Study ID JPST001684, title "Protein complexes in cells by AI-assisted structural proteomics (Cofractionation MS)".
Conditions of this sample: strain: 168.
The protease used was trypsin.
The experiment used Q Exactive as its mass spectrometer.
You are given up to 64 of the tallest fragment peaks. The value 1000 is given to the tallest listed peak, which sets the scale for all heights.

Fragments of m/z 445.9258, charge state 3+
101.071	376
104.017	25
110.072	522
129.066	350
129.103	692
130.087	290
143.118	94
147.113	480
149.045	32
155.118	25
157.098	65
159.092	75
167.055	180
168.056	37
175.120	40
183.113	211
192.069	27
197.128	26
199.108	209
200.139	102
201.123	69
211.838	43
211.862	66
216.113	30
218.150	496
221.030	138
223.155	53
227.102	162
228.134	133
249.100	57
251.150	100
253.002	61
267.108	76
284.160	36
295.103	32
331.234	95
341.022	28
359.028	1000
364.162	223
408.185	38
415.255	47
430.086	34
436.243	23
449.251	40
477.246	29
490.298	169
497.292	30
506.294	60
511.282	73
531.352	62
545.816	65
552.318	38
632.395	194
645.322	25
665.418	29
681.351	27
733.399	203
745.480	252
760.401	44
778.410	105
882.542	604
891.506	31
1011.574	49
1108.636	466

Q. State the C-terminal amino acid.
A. That is lysine (K).

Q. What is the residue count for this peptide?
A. It contains 13 residues.

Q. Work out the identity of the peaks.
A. y1 +K 147.11, y2 +A 218.15, y3 +I 331.23, y5 +SL 531.35, y6 +T 632.40, y7 +L 745.48, y8 +H 882.54, y9 +E 1011.57, y9^2 506.29, y10 +P 1108.64, b2 +GA 129.07, b3 +V 228.13, y1-H2O 129.10, y1-NH3 130.09, y2-NH3 201.12, y9-H2O^2 497.29, y10-H2O^2 545.82, a2 101.07, a3 200.14, int(VP) 197.13, int(PE-CO) 199.11, int(HL-CO) 223.16, int(PE) 227.10, int(EH-H2O) 249.10, int(HL) 251.15, int(EH) 267.11, int(PEH) 364.16, int(LTSL) 415.26, int(PEHL) 477.25, Imm-H 110.07

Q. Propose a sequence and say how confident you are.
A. GAVPEHLTSLIAK
Match probability: 99%

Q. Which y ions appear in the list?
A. y1, y2, y3, y5, y6, y7, y8, y9 and y10.

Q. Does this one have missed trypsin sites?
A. No missed cleavages.

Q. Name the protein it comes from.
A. UDP-N-acetylglucosamine 1-carboxyvinyltransferase 1 (murAA, P70965), residues 255 to 267.

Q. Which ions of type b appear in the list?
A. b2 and b3.